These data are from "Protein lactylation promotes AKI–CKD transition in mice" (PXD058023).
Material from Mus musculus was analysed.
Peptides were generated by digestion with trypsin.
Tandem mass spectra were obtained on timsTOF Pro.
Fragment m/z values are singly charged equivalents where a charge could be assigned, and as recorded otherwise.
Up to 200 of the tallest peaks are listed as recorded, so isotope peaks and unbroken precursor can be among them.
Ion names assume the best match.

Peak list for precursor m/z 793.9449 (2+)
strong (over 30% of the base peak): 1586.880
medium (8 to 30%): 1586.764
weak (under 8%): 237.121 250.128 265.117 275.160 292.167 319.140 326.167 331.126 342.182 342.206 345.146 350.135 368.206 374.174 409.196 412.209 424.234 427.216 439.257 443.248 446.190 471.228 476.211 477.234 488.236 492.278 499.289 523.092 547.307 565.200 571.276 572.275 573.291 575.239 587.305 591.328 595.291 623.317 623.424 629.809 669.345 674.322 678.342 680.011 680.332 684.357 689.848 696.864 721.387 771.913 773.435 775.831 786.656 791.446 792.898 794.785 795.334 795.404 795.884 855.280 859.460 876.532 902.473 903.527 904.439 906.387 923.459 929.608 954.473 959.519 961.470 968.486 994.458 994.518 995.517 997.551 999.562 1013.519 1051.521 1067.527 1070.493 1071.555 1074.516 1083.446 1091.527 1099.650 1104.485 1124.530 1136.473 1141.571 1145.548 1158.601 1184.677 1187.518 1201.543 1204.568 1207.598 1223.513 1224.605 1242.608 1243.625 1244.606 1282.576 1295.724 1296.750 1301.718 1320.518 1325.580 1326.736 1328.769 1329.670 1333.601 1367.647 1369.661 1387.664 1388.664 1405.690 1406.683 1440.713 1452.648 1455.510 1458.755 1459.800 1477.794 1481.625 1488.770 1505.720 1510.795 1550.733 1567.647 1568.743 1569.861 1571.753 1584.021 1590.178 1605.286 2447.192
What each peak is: y4 (488.236) | y5 +V (587.305) | y6 +P (684.357) | b7 (903.527) | b9 +PV (1099.650) | b6-NH3 (773.435) | b8-NH3²⁺ (492.278) | parent (1586.880)
Assignment: K[Lactyl]YNALKIPVPEDK
Match confidence: less likely, 35%
Neutral mass: 1585.875 Da